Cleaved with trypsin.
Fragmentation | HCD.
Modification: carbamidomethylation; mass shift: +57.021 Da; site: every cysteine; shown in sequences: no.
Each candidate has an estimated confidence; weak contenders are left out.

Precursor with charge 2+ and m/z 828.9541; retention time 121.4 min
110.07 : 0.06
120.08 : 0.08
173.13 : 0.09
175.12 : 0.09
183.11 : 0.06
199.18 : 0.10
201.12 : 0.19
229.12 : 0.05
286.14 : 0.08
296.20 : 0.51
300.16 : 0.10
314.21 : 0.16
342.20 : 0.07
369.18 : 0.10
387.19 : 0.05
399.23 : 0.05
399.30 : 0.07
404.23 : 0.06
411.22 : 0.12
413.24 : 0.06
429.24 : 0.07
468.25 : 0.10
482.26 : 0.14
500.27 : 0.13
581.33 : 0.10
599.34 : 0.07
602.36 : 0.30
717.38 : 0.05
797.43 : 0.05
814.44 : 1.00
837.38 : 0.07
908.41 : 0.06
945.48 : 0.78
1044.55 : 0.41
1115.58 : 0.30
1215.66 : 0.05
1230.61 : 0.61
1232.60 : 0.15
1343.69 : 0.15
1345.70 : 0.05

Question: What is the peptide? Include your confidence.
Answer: LSLIDAVMPDVVQTR
Chance of being right: 99%
Alternatives: none

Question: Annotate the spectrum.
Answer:
  814.44 y7
  945.48 y8
  1230.61 y11
  296.20 b3-H2O
  1044.55 y9
  1115.58 y10
  602.36 y5
  201.12 b2
  314.21 b3
  1343.69 y12
  411.22 int PDVV
  300.16 int IDA
  173.13 a2
  175.12 y1
  286.14 int DAV
  342.20 int LID
  429.24 int SLID
  183.11 b2-H2O
  413.24 int LIDA
  404.23 y3
  229.12 int ID
  797.43 y7-NH3
  717.38 y6

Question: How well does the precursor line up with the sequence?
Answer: The expected m/z is 828.9531, making the error +1.2 ppm.